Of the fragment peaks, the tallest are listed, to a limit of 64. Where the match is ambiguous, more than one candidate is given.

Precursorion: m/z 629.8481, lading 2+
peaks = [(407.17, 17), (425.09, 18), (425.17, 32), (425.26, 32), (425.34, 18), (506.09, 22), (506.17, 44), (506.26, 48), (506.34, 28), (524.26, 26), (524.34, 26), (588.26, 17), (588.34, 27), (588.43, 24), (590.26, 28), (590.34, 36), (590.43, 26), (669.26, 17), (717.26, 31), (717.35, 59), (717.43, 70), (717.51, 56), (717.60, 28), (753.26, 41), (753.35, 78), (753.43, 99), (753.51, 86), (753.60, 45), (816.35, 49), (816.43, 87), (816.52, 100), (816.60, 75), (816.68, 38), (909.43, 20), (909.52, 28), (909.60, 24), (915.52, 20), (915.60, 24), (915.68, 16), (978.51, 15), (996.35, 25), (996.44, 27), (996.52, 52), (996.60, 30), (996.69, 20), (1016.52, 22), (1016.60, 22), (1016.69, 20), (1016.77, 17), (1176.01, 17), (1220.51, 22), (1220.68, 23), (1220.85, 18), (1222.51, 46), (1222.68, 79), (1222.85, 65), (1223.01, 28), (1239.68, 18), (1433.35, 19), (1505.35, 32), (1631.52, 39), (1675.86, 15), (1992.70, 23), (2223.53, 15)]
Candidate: ELTVVEAEAAVK, fairly confident
Modified residues: none
Precursor error: +0.0 ppm
Explained intensity: 13%
Bonds covered: 5 of 11
Protein match: Elongation factor P (efp, Q6MTF7)
Location: 129-140
Precursor neutral mass: 1257.682 Da
Peptide ends: one end was not made by the enzyme
Order taken from the database: E1-L2, A7-K12
Assignments: 816.52 y8, 717.43 y7, 425.26 b4-H2O, 588.34 y6, 524.34 b5-H2O, 915.60 y9, 1016.52 y10

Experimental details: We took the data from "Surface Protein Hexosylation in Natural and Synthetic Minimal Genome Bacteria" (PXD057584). Species listed for the study: Mycoplasmoides genitalium G37 and Mycoplasma mycoides subsp. capri str. GM12. Experimental condition: strain: JCVI-Syn3A; material: membrane-enriched cell fraction; genotype: synthetic minimal genome; medium: SP4 medium with 3 mg/mL maltose; time: stationary phase; extract: trypsin/Lys-C digest, C18 cleanup. The proteins underwent trypsin digestion. Tandem mass spectra were obtained on LTQ Orbitrap Velos Pro. Fragment m/z values are accurate only to about 0.5.